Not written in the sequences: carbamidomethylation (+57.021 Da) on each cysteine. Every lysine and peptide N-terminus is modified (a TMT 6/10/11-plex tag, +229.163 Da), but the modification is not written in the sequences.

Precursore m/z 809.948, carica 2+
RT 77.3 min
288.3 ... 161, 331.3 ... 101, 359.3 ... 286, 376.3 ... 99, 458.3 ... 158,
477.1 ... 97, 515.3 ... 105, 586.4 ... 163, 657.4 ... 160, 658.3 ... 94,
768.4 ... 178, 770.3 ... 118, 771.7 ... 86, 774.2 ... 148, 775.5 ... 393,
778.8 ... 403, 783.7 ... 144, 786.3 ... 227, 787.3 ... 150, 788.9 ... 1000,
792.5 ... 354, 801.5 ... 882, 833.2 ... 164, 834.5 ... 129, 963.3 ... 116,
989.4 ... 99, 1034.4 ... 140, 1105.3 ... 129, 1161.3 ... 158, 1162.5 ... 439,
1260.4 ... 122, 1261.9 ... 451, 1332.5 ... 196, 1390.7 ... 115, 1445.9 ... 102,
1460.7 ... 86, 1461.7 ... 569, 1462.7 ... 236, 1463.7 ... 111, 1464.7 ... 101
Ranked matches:
* EVGAAETTLTELR	0.99
Calculated mass: 1617.8777 Da
Matched intensity: 17%
Bond coverage: 7 of 12
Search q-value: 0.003
Protein: Keratin, type I cytoskeletal 18 (KRT18, P05783)
Position in protein: 288-300
Protein's organism: Homo sapiens
Observed mass: 1617.881 Da
Specificity: one end was not made by the enzyme
Order not fixed by the main ion series: T7-E11, L12-R13
Annotation:
- 288.3: y2
- 331.3: a1
- 359.3: b1
- 458.3: b2
- 515.3: b3
- 586.4: b4
- 657.4: b5
- 768.4: b6-H2O
- 786.3: b6

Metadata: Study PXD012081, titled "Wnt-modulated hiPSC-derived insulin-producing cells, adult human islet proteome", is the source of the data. The sample was prepared from Homo sapiens. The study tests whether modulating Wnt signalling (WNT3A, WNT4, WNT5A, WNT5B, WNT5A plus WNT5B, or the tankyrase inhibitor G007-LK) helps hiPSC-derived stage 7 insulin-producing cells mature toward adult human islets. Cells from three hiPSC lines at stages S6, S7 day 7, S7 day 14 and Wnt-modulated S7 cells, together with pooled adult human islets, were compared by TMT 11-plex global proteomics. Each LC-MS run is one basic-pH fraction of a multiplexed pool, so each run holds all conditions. Conditions of this sample: run type: fraction series; material: hiPSC-derived pancreatic endocrine cells and adult pancreatic islets (mixed in TMT pool); extract: basic pH reversed-phase peptide fraction. Enzymatic digestion was performed using trypsin. The measurements used Orbitrap Fusion as the mass spectrometer and CID for fragmentation. Low-resolution MS/MS; allow 0.5 m/z on fragment masses.